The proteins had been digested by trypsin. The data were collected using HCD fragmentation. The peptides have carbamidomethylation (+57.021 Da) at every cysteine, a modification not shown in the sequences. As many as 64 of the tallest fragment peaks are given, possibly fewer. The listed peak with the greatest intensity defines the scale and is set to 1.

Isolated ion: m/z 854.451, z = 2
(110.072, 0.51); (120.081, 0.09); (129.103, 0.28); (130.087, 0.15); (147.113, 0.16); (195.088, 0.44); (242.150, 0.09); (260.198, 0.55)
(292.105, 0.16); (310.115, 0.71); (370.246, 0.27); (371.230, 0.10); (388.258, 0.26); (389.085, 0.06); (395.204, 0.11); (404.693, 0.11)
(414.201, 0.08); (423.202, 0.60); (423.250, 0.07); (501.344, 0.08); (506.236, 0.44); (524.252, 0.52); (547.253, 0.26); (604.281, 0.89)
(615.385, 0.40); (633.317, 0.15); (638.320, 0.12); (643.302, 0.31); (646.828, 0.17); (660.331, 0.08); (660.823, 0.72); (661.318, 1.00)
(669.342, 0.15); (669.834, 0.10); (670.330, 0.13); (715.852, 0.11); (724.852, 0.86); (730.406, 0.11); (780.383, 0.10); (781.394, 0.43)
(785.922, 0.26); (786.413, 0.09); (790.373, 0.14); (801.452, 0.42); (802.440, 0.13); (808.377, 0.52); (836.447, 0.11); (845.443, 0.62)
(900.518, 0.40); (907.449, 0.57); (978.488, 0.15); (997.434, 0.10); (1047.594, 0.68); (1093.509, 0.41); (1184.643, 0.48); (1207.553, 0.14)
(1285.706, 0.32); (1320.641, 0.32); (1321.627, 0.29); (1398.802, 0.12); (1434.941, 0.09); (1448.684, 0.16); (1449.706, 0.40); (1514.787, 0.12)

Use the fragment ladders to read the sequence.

Precursor (2+) at m/z 854.451: neutral mass 1706.887 Da.

y-ion series, C-terminus onward, starting at 19.018 (water plus a proton):
y1 147.113: +128.095 = K
y2 260.198: +113.085 = L/I
y3 388.258: +128.060 = Q
y4 501.344: +113.086 = L/I
y5 615.385: +114.041 = N
y6 730.406: +115.021 = a mass that would fit D
y7 801.452: +71.046 = A
y8 900.518: +99.066 = V
y9 1047.594: +147.076 = F
y10 1184.643: +137.049 = H
y11 1285.706: +101.063 = T
Between the last y ion and the whole peptide (MH+): 422.19 = an unassigned stretch

b ladder (N-terminus first), start = proton (1.007):
b2 195.088: +194.081 = a gap consistent with G + H
b3 310.115: +115.027 = D
b4 423.202: +113.087 = L/I
b5 524.252: +101.050 = T
b6 661.318: +137.066 = H
b7 808.377: +147.059 = F
b8 907.449: +99.072 = V
b9 978.488: +71.039 = A
b10 1093.509: +115.021 = a mass that would fit D
b11 1207.553: +114.044 = N
b12 1320.641: +113.088 = L/I
b13 1448.684: +128.043 = Q
Going from the last b ion to the whole peptide (MH+ minus water): 241.20 = an unassigned stretch

Together the steps give <194.081>DLTHFVA<115.021>NLQLK, with each open stretch written as its mass. Mass does not tell L from I, so L stands for either.

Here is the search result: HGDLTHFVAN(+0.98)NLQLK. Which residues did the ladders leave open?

The gap of 194.081 is HG, calculated 194.080.
The gap of 115.021 is N(+0.98), calculated 115.027.
Its calculated mass is 1706.874 Da, and the precursor gives 1706.887.

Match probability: 0.99
Peak annotations:
y1	147.113
y2	260.198
y3	388.258
y4	501.344
y5	615.385
y6	730.406
y7	801.452
y8	900.518
y9	1047.594
y10	1184.643
y11	1285.706
y14^2	785.922
b2	195.088
b3	310.115
b4	423.202
b5	524.252
b6	661.318
b7	808.377
b7^2	404.693
b8	907.449
b9	978.488
b10	1093.509
b10^2	547.253
b11	1207.553
b11^2	604.281
b12	1320.641
b12^2	660.823
b13	1448.684
b13^2	724.852
b14^2	781.394
y1-H2O	129.103
y1-NH3	130.087
y3-H2O	370.246
y3-NH3	371.230
b3-H2O	292.105
b5-H2O	506.236
b6-H2O	643.302
b7-H2O	790.373
b13-H2O^2	715.852
a4	395.204
a6	633.317
a7	780.383
precursor-H2O^2	845.443
int. LQ	242.150
int. AN(+0.98)NL	414.201
imm H	110.072
imm F	120.081